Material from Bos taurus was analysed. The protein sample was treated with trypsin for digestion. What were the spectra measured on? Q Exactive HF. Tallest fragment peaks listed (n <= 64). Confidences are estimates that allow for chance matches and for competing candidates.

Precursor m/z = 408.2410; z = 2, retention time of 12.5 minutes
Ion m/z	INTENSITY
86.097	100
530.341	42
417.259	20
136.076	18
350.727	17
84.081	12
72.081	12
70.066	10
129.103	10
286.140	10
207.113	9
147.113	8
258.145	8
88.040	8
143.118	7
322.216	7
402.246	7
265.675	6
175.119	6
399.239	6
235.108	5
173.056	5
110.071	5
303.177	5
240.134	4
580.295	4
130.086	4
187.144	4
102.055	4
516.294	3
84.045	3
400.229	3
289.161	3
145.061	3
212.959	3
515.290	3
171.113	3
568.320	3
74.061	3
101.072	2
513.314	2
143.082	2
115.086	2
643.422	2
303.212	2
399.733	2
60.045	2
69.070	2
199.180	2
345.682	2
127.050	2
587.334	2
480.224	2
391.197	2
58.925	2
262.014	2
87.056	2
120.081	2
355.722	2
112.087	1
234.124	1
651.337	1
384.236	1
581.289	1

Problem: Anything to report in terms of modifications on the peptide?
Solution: No, nothing to report.

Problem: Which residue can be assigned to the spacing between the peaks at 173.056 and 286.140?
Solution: Gap 113.084: leucine or isoleucine (L/I), residue mass 113.084.

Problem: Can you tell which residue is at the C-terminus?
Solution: K, that is, lysine.

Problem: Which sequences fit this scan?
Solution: DGIINRK
ID confidence: almost certain, 99%

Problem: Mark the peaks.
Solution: 84.081 -> immonium K-NH3 | 86.097 -> immonium L/I | 87.056 -> immonium N | 88.040 -> a1 | 112.087 -> immonium R-NH3 | 129.103 -> y1-H2O | 130.086 -> y1-NH3 | 143.118 -> internal GI-CO | 145.061 -> a2 | 147.113 -> y1 | 171.113 -> internal GI | 173.056 -> b2 | 258.145 -> a3 | 265.675 -> y4++ | 286.140 -> b3 | 303.212 -> y2 | 322.216 -> y5++ | 350.727 -> y6++ | 384.236 -> internal INR | 399.239 -> precursor-H2O++ | 400.229 -> y3-NH3 | 417.259 -> y3 | 513.314 -> y4-NH3 | 530.341 -> y4 | 643.422 -> y5

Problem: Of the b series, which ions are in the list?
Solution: b2 and b3.